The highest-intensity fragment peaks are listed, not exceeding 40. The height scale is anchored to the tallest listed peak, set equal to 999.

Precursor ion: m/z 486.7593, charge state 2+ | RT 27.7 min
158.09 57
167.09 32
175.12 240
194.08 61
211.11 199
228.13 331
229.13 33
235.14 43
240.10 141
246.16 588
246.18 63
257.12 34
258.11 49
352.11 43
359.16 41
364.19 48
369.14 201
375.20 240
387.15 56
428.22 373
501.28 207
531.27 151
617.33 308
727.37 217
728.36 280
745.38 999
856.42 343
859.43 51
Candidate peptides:
1. VQQELEAR | 99%
PTMs: none | Precursor mass error: +0.5 ppm | Share of listed intensity explained: 78% | Bonds covered: 5 of 7 | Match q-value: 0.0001 | Organism: Pseudomonas aeruginosa | Observed mass: 971.504 Da | Stretches of unproven order: V1-Q2, E4-L5
Fragment assignments:
175.12: y1
246.16: y2
375.20: y3
617.33: y5
745.38: y6
228.13: b2
158.09: y1-17
229.13: y2-17
728.36: y6-17
364.19: y6-18^2
856.42: y7-17
428.22: y7-18^2
211.11: b2-17
240.10: internal QE-18
257.12: internal QQ
258.11: internal QE

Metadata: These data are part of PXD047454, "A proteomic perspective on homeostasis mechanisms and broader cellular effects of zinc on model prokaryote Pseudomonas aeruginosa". Organism of origin: Pseudomonas aeruginosa PAO1. Proteomic study of how zinc availability affects Pseudomonas aeruginosa, comparing cultures grown in M9 minimal medium with or without 14.2 µM added Zn2+. Strain MPAO1 and a cntM knockout unable to make the zinc-complexing metabolite pseudopaline were used, with biological triplicates analysed by both DDA and DIA. Sample details: material: cells; medium: M9 minimal medium; time: 16 h (mid-log phase). The enzyme used for digestion was trypsin. What were the spectra measured on? Q Exactive.